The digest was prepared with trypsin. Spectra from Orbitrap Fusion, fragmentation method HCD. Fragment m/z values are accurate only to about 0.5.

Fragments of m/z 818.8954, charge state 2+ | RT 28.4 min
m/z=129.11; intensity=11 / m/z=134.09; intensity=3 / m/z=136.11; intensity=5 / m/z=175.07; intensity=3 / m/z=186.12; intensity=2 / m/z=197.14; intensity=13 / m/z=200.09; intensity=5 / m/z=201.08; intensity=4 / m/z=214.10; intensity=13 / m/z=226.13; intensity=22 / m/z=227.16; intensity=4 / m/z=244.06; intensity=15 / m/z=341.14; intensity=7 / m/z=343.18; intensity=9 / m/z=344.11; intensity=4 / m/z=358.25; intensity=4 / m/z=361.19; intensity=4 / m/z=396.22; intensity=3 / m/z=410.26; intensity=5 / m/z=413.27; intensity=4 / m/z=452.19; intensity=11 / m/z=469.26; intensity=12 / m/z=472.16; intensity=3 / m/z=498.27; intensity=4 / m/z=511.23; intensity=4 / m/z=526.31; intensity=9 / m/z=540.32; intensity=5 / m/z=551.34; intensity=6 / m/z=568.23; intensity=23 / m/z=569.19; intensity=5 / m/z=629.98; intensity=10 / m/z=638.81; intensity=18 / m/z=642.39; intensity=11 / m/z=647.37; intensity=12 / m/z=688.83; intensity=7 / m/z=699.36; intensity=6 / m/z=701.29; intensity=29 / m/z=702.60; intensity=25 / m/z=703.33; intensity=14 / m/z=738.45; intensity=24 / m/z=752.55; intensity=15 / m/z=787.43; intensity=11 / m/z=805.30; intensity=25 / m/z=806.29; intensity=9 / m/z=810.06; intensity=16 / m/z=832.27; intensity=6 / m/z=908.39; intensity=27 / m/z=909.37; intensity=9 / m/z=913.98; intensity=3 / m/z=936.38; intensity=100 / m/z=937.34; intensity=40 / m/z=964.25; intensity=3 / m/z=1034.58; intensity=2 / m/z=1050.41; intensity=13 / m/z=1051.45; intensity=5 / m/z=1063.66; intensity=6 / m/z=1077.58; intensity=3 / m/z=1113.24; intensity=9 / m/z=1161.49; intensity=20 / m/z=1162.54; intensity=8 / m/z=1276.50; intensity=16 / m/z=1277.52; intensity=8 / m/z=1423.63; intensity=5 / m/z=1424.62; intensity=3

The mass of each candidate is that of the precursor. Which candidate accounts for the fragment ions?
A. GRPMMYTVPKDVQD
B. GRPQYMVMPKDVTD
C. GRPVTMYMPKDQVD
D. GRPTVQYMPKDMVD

Answer: C

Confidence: 99%
Peak identities: 134.09 -> y1 | 361.19 -> y3 | 701.29 -> y6 | 832.27 -> y7 | 498.27 -> y8²⁺ | 1423.63 -> y12 | 214.10 -> b2 | 410.26 -> b4 | 511.23 -> b5 | 642.39 -> b6 | 805.30 -> b7 | 936.38 -> b8 | 1161.49 -> b10 | 1276.50 -> b11 | 638.81 -> b11²⁺ | 752.55 -> b13²⁺ | 343.18 -> y3-H2O | 197.14 -> b2-NH3 | 787.43 -> b7-H2O | 186.12 -> a2 | 908.39 -> a8 | 703.33 -> y12-H2O²⁺ or b12²⁺ | 810.06 -> parent-H2O²⁺ | 136.11 -> Y immonium | 806.29 -> b7 iso1 | 937.34 -> b8 iso1 | 1162.54 -> b10 iso1 | 1277.52 -> b11 iso1 | 1424.62 -> y12 iso1